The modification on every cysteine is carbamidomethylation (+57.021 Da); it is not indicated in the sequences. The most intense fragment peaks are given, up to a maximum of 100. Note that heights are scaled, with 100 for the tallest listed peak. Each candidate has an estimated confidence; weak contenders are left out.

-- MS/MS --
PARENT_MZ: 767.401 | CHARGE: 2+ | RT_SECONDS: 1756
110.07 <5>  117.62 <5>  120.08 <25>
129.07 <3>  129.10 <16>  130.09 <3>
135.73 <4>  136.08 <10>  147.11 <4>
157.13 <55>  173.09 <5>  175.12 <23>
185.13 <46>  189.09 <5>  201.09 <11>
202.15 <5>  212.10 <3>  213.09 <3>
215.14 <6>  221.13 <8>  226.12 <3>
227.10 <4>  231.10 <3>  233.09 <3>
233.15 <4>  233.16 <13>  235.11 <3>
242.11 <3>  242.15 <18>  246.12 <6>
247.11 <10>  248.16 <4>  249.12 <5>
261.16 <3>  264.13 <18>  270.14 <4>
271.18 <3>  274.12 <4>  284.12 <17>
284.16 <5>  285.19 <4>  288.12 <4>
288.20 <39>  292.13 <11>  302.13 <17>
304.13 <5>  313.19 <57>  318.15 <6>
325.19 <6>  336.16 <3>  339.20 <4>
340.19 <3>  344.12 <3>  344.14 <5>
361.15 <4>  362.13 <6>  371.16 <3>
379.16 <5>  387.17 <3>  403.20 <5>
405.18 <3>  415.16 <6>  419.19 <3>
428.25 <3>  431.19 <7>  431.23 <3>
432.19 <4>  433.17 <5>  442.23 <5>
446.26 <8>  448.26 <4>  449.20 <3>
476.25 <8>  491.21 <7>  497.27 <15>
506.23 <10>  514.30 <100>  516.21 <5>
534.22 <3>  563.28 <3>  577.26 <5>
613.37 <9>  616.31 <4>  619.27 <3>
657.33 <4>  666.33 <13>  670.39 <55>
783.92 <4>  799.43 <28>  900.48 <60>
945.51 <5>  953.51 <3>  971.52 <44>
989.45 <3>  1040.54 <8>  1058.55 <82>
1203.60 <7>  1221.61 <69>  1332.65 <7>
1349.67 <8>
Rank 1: ALQYSATEGVPELR
P(correct): 99%
Calculated mass: 1532.7835 Da; Backbone bonds with an ion: 11 of 13; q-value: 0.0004; From protein: Aminotransferase, class I (COPRO5265_0556, B5Y814); Order taken from the database: A1-L2, P11-E12
Fragment annotation: y4 514.30, y10 1058.55, y11 1221.61, y8 900.48, b3 313.19, a2 157.13, y6 670.39, b2 185.13, y9 971.52, y2 288.20, y7 799.43, y1 175.12, internal QY-CO 264.13, internal LQ 242.15, internal ATE 302.13, internal ATE-H2O 284.12, y4-NH3 497.27, y12-H2O^2 666.33, internal QY 292.13, imm(Y) 136.08, y5 613.37, y10-H2O 1040.54, b4 476.25, y12 1349.67, y12-NH3 1332.65, y11-H2O 1203.60, y8-NH3^2 442.23, internal AT 173.09, internal QYS 379.16, internal TEG 288.12, internal QYS-H2O 361.15, b6-H2O 616.31, a4 448.26, internal PE 227.10, a3 285.19, y2-NH3 271.18, b5 563.28, internal TE 231.10, internal TE-H2O 213.09, internal PEL 340.19, y9-H2O 953.51

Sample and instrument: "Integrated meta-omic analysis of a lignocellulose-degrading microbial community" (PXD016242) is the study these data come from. Conditions of this sample: organism: SEM1b microbial consortium (Ruminiclostridium thermocellum, Coprothermobacter proteolyticus, Methanothermobacter thermautotrophicus and others); material: cells from culture; medium: spruce cellulose medium; time: 38 h. Proteins were digested with trypsin. Peptides were fragmented with HCD and the spectra were recorded on Q Exactive.